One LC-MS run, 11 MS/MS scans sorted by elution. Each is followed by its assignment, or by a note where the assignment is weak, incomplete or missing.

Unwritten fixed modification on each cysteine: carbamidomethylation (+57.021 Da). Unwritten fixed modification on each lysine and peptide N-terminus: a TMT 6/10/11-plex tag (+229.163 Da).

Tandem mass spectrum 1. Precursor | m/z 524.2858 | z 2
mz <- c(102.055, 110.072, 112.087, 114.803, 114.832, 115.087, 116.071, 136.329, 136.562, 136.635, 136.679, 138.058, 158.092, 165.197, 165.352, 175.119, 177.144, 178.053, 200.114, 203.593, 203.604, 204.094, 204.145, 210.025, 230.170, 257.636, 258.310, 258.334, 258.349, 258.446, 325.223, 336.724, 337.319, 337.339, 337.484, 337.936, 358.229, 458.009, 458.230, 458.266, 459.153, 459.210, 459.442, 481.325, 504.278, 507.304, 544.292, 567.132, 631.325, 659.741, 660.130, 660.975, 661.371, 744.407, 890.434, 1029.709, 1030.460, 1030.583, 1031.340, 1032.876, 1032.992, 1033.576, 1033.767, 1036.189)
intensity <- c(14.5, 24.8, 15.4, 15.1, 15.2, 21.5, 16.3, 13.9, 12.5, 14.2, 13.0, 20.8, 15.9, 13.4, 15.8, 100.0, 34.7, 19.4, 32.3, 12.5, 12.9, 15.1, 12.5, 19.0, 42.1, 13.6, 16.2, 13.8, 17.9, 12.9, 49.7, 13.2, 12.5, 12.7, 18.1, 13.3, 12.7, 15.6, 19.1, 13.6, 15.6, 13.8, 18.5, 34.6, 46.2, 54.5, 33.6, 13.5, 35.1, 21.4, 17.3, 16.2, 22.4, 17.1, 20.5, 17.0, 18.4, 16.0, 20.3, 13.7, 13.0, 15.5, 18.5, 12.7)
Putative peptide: QADSLER (more likely than not)
Peak annotations:
  102.06 E immonium
  112.09 R-NH3 immonium
  158.09 y1-NH3
  175.12 y1
  230.17 tag ion
  358.23 b1
  504.28 y4
  544.29 b3
  631.33 b4
  744.41 b5

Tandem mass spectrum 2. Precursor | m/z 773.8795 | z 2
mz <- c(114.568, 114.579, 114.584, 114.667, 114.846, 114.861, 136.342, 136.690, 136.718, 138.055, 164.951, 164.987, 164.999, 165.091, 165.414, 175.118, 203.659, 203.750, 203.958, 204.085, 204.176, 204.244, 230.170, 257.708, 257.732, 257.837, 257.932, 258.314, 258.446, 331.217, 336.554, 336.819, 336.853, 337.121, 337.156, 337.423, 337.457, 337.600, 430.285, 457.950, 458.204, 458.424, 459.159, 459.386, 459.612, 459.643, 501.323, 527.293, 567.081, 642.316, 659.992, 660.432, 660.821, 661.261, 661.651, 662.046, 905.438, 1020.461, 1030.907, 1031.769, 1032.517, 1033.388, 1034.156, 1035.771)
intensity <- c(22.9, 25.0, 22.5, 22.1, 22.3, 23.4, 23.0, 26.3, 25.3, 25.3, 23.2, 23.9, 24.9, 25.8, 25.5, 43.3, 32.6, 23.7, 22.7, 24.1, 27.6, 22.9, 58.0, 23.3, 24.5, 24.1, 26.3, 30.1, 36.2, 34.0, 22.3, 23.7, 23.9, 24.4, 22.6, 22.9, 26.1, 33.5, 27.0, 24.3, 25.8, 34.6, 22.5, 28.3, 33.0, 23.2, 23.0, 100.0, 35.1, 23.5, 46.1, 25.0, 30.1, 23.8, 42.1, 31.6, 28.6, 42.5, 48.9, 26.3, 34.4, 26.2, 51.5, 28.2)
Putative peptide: TVASSDDDSPPAR (more likely than not)
Peak annotations:
  175.12 y1
  230.17 tag ion
  331.22 b1
  430.29 b2
  501.32 b3
  527.29 y5
  642.32 y6
  905.44 b7
  1020.46 b8

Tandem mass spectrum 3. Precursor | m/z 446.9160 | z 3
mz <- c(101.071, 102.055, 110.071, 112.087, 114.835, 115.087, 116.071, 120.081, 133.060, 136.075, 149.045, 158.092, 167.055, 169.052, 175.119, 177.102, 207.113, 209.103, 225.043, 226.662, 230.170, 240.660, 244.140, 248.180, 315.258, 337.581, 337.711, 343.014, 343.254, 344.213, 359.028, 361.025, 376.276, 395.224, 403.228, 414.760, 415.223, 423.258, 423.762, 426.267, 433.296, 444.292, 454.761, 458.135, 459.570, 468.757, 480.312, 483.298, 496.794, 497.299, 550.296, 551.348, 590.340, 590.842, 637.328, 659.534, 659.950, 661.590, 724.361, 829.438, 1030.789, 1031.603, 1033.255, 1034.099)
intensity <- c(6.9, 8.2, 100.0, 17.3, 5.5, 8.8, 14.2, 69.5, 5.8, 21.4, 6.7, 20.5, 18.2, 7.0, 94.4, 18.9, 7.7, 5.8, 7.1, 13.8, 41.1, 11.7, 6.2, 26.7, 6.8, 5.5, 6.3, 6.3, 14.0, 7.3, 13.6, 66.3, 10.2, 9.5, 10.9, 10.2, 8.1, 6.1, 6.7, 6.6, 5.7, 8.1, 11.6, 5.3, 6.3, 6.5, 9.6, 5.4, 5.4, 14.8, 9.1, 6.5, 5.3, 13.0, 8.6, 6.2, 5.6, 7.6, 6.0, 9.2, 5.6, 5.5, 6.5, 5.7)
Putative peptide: RGATSSFLDR (more likely than not)
Peak annotations:
  112.09 R-NH3 immonium
  120.08 F immonium
  158.09 y1-NH3
  175.12 y1
  230.17 tag ion
  395.22 b6++
  403.23 y3
  426.27 b2-NH3
  468.76 b7++
  497.30 b3-NH3
  550.30 y4
  637.33 y5
  724.36 y6

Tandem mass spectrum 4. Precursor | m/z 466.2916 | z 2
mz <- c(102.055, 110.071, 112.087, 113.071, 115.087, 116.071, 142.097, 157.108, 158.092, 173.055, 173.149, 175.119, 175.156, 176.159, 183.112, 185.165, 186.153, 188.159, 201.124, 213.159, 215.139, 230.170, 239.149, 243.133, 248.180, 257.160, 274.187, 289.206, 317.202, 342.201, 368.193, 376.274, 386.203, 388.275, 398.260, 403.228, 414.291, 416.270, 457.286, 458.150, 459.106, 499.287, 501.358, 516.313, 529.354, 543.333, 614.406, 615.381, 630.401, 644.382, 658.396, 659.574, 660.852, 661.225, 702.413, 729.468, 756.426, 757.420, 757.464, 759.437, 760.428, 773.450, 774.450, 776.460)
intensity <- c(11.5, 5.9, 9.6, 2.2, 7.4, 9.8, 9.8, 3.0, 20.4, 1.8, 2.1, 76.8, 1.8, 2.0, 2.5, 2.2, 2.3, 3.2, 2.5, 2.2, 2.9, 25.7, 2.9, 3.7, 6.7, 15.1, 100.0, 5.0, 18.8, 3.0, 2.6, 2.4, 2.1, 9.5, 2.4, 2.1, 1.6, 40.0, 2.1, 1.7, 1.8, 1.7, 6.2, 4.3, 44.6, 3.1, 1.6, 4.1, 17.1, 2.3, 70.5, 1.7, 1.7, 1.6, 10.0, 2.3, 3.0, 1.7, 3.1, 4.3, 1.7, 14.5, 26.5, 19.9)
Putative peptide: no confident match

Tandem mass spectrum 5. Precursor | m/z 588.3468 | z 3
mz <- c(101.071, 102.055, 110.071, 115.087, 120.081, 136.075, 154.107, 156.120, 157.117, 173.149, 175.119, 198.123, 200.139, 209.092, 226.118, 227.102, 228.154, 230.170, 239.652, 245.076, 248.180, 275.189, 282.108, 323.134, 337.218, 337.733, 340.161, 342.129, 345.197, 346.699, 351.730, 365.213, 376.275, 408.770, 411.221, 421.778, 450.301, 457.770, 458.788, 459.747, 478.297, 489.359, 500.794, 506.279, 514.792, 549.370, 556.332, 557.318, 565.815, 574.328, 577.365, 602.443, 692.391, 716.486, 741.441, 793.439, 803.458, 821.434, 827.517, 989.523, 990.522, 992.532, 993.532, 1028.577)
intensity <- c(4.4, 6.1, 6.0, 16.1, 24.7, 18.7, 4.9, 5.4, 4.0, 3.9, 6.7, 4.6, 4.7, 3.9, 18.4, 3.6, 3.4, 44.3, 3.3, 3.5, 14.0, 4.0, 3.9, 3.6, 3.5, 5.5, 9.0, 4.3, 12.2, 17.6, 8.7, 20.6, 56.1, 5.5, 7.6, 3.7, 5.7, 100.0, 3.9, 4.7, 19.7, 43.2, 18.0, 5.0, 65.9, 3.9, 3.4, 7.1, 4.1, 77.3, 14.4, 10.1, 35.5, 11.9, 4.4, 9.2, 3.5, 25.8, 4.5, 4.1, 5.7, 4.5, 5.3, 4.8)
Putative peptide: not identified

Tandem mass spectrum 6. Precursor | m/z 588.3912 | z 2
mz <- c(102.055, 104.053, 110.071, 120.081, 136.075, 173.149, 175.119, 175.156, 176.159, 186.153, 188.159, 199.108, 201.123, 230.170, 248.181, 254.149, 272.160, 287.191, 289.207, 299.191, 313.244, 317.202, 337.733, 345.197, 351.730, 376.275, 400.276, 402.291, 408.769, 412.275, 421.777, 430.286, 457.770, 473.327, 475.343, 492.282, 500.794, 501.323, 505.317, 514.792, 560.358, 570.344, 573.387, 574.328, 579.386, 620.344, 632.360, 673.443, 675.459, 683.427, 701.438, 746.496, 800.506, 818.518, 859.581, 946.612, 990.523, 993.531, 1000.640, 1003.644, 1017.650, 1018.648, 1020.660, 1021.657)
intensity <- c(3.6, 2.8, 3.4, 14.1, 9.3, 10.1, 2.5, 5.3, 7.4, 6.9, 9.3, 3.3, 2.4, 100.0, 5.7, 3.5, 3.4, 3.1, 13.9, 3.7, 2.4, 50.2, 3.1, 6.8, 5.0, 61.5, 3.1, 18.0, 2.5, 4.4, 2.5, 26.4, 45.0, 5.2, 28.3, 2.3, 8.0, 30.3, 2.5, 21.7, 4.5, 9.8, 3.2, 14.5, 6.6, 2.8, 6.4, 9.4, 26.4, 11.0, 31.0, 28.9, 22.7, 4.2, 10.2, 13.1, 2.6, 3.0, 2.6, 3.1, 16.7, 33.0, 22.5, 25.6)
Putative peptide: SIASLVK (about even)
Peak annotations:
  201.12 internal-SL
  230.17 tag ion
  254.15 internal-IAS-H2O
  272.16 internal-IAS
  289.21 a1
  317.20 b1
  376.28 y1
  402.29 a2
  412.28 b2-H2O
  421.78 y6-NH3++
  430.29 b2
  473.33 a3
  475.34 y2
  501.32 b3
  570.34 b4-H2O
  579.39 prec-H2O++
  673.44 a5
  675.46 y4
  683.43 b5-H2O
  701.44 b5
  746.50 y5
  800.51 b6
  859.58 y6

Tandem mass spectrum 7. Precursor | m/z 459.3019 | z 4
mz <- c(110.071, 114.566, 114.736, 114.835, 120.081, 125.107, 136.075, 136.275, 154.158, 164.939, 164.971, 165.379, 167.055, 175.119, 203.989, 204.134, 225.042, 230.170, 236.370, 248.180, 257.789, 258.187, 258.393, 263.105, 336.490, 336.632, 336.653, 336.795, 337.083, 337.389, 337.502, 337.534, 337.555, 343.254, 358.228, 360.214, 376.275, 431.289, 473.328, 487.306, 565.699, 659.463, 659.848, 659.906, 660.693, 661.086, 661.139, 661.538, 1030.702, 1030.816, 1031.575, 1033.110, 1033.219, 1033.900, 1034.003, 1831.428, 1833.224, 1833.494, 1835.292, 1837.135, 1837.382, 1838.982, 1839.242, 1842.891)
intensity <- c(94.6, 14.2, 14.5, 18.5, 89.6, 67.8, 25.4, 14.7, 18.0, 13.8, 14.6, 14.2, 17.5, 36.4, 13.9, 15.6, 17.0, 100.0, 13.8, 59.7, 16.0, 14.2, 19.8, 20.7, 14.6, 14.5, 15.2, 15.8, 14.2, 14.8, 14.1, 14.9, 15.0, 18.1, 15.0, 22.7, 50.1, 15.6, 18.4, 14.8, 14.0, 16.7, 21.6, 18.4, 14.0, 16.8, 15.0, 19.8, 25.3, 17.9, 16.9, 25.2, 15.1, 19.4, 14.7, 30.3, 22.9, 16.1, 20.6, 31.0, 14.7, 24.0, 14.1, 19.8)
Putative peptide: no confident match

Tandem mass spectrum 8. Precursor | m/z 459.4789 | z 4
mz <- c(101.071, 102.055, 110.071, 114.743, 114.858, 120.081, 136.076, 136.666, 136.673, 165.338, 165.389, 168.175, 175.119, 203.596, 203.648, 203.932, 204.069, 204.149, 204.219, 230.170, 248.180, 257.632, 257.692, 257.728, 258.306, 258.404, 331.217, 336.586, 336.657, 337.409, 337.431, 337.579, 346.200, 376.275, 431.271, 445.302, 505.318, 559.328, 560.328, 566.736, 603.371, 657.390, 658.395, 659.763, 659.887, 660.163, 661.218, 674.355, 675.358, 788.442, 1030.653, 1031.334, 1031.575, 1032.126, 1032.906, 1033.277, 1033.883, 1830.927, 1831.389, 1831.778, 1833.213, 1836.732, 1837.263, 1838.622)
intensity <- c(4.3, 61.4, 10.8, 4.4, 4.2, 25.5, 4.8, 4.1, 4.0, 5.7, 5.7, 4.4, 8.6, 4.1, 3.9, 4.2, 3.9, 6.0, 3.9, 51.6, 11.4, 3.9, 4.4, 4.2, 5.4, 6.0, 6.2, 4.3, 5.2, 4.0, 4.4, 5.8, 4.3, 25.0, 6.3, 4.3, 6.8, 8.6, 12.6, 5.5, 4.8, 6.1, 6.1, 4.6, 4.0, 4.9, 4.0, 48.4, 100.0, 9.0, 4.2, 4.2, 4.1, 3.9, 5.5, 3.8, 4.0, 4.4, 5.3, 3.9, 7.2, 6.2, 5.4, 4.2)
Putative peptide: none found

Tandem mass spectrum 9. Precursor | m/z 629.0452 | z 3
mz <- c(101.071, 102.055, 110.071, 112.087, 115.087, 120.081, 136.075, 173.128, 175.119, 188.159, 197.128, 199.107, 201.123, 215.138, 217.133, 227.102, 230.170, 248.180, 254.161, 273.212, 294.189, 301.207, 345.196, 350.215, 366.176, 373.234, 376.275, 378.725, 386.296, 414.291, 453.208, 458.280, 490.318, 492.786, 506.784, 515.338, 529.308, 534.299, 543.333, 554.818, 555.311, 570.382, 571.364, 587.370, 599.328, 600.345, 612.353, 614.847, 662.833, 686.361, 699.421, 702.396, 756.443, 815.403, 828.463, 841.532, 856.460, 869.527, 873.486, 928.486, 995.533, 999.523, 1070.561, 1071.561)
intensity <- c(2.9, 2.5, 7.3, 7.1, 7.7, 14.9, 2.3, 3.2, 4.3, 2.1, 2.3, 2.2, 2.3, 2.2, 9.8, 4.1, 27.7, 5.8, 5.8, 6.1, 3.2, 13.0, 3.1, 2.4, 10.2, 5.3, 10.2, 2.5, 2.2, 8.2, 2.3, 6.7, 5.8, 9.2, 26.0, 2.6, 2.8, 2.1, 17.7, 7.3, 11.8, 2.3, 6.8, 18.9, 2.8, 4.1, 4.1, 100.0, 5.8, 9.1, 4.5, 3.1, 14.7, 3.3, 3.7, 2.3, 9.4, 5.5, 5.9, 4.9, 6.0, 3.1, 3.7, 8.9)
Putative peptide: no confident match

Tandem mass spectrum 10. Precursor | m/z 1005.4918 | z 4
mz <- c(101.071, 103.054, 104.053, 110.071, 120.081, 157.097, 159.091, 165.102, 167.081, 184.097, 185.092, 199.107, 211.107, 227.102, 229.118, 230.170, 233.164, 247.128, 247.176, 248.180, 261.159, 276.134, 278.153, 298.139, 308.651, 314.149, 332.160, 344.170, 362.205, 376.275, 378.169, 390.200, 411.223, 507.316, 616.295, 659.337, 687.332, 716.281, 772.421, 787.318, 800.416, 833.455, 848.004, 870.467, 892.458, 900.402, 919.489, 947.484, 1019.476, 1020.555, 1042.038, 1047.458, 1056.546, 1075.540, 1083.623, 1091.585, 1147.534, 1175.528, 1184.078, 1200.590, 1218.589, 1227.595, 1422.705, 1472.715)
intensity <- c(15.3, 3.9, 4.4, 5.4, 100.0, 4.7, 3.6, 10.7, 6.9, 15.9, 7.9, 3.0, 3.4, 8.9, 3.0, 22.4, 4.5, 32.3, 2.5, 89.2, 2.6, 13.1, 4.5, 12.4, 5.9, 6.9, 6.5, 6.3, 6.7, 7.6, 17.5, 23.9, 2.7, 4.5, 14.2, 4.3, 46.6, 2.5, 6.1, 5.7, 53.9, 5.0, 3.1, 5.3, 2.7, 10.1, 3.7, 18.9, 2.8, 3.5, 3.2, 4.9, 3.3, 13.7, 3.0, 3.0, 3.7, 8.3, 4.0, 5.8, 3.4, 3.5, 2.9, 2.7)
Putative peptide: no confident match

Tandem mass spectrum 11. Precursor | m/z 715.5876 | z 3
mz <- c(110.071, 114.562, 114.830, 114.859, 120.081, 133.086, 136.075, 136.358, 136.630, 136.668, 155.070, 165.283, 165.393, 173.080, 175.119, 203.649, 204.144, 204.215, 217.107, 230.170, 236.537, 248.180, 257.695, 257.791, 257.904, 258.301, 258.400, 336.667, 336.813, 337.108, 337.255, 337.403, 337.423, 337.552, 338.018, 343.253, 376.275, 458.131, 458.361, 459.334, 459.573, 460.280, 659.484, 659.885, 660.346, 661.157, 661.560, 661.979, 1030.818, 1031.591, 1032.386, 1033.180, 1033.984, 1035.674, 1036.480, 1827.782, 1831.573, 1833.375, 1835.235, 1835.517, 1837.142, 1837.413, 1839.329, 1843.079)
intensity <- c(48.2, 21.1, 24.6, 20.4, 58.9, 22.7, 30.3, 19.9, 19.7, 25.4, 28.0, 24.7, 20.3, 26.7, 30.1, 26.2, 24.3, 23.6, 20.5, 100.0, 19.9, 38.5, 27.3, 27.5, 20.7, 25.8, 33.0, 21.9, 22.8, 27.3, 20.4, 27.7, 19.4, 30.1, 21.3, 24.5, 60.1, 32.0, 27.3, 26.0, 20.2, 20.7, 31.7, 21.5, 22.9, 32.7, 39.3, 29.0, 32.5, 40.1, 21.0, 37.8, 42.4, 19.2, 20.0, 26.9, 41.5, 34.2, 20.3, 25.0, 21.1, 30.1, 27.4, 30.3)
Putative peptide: no confident match

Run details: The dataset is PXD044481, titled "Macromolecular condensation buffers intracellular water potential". Sample source (organism): Mus musculus. Conditions of this sample: material: primary lung fibroblasts; tmt channels: control, hypoosmotic, hyperosmotic, low temperature, high temperature (duplicates) mixed in one run. Proteins were proteolysed with trypsin. Recorded with HCD fragmentation (instrument: Q Exactive).